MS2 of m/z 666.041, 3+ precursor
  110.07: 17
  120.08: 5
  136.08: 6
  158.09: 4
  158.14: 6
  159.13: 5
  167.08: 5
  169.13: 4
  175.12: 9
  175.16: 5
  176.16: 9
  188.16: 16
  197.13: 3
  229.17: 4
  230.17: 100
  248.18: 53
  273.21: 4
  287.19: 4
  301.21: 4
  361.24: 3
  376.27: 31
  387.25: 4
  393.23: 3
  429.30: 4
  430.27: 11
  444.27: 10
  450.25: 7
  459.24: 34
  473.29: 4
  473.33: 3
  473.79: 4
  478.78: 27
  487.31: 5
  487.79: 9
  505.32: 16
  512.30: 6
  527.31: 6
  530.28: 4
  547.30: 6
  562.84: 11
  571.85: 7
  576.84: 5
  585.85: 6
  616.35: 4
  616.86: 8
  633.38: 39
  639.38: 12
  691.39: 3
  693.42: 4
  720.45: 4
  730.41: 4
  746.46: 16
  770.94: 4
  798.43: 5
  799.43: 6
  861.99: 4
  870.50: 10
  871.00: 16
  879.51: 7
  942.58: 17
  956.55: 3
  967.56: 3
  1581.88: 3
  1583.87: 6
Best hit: (tmt)-GGDAK(tmt)S(ph)PVLQEK(tmt)
Match confidence: 0.99
Modified residues: a TMT 6/10/11-plex tag on the N-terminus, a TMT 6/10/11-plex tag on K5, phosphorylation on S6 and a TMT 6/10/11-plex tag on K12
Intensity explained: 50%
Bonds covered: 9 of 11
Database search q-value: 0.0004
Source protein: Zinc finger protein 316 (ZNF316, A6NFI3)
Residues: 107-118
Neutral mass: 1995.101 Da
Peak labels:
  110.07: 17 [?]
  120.08: 5 [?]
  136.08: 6 [?]
  158.09: 4 [?]
  158.14: 6 [?]
  159.13: 5 [?]
  167.08: 5 [?]
  169.13: 4 [?]
  175.12: 9 [?]
  175.16: 5 [?]
  176.16: 9 [?]
  188.16: 16 [?]
  197.13: 3 [?]
  229.17: 4 [?]
  230.17: 100 [tag ion]
  248.18: 53 [?]
  273.21: 4 [?]
  287.19: 4 [b1]
  301.21: 4 [?]
  361.24: 3 [?]
  376.27: 31 [y1]
  387.25: 4 [?]
  393.23: 3 [?]
  429.30: 4 [?]
  430.27: 11 [?]
  444.27: 10 [b5²⁺]
  450.25: 7 [?]
  459.24: 34 [b3]
  473.29: 4 [?]
  473.33: 3 [?]
  473.79: 4 [?]
  478.78: 27 [b6-H3PO4²⁺]
  487.31: 5 [y2-H2O]
  487.79: 9 [?]
  505.32: 16 [y2]
  512.30: 6 [?]
  527.31: 6 [b7-H3PO4²⁺]
  530.28: 4 [b4]
  547.30: 6 [?]
  562.84: 11 [?]
  571.85: 7 [?]
  576.84: 5 [b8-H3PO4²⁺]
  585.85: 6 [?]
  616.35: 4 [y3-NH3]
  616.86: 8 [?]
  633.38: 39 [y3]
  639.38: 12 [?]
  691.39: 3 [?]
  693.42: 4 [?]
  720.45: 4 [y9-H3PO4²⁺]
  730.41: 4 [?]
  746.46: 16 [y4]
  770.94: 4 [?]
  798.43: 5 [?]
  799.43: 6 [?]
  861.99: 4 [?]
  870.50: 10 [b5-NH3]
  871.00: 16 [?]
  879.51: 7 [?]
  942.58: 17 [y6]
  956.55: 3 [b6-H3PO4]
  967.56: 3 [?]
  1581.88: 3 [?]
  1583.87: 6 [?]

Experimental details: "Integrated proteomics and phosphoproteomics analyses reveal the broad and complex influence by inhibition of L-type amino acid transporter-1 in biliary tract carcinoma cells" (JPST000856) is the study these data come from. Species of origin: Homo sapiens. Experimental condition: strain: KKU-213; material: biliary tract cancer cells; extract: IMAC phosphopeptide enrichment. Protease for the digest: trypsin. Measured on Q Exactive.